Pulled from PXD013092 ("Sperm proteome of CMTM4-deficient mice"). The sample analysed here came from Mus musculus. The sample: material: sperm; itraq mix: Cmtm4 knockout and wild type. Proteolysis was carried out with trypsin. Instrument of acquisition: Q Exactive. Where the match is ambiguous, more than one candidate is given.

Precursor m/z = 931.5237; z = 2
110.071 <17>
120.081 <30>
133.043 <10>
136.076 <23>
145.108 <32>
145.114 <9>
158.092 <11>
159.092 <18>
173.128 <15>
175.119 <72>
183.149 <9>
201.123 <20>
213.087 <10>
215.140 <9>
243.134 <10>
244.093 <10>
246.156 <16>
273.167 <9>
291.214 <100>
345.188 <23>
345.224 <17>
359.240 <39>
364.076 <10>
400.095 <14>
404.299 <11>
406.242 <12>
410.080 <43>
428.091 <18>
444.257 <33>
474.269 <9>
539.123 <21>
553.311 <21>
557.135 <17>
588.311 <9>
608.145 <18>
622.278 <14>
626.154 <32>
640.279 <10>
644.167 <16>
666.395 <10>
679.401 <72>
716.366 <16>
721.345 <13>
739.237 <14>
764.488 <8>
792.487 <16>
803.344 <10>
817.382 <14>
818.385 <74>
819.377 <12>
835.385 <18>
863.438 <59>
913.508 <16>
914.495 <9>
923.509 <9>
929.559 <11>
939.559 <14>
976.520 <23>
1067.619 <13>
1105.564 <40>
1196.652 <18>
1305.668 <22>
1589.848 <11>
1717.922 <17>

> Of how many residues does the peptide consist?
11 residues in total.

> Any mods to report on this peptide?
Yes: an iTRAQ 4-plex tag on the N-terminus, an iTRAQ 4-plex tag on K2 and an iTRAQ 4-plex tag on K11.

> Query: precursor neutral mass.
Taking the proton mass 1.00728 off the m/z and then multiplying by 2 gives 1861.033 Da.

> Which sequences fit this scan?
[iTRAQ4plex]-FK[iTRAQ4plex]DIFQEIFDK[iTRAQ4plex]
P(correct): 0.99

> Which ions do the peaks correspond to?
120.081 (immonium F); 145.108 (tag ion); 291.214 (y1); 406.242 (y2); 553.311 (y3); 666.395 (y4); 679.401 (b3); 764.488 (a4); 792.487 (b4); 923.509 (y6); 939.559 (b5); 1067.619 (b6); 1196.652 (b7)

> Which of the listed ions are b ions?
b3, b4, b5, b6 and b7.

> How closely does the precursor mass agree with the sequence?
The mass error is -1.2 ppm, as the calculated m/z is 931.5248.

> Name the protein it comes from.
Isocitrate dehydrogenase [NADP], mitochondrial (Idh2, P54071), residues 262 to 272.

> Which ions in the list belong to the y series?
y1, y2, y3, y4 and y6.